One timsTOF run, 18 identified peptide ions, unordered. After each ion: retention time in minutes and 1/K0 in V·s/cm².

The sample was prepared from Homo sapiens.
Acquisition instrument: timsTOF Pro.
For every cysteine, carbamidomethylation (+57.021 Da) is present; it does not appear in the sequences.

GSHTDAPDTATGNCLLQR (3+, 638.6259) RT 35.7 min; 1/K0 = 0.837
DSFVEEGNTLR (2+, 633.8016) RT 43.8 min; 1/K0 = 0.926
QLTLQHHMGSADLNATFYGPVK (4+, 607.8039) RT 56.3 min; 1/K0 = 0.923
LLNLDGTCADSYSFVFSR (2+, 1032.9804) RT 85.4 min; 1/K0 = 1.193
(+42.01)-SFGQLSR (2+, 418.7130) RT 30.6 min; 1/K0 = 0.786
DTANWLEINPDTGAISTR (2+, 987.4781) RT 76.7 min; 1/K0 = 1.167
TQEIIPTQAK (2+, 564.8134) RT 33.6 min; 1/K0 = 0.892
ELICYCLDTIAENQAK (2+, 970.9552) RT 68.9 min; 1/K0 = 1.142
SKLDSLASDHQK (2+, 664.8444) RT 18.3 min; 1/K0 = 0.962
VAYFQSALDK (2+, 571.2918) RT 47.6 min; 1/K0 = 0.892
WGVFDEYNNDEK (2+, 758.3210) RT 59.2 min; 1/K0 = 1.027
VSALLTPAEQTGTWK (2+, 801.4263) RT 57.6 min; 1/K0 = 1.049
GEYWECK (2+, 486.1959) RT 29.2 min; 1/K0 = 0.830
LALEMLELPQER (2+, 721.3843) RT 78.7 min; 1/K0 = 1.006
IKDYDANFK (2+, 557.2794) RT 26.3 min; 1/K0 = 0.895
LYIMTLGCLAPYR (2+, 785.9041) RT 84.8 min; 1/K0 = 1.044
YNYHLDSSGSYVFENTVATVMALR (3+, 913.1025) RT 96.7 min; 1/K0 = 1.005
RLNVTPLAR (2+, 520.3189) RT 31.0 min; 1/K0 = 0.871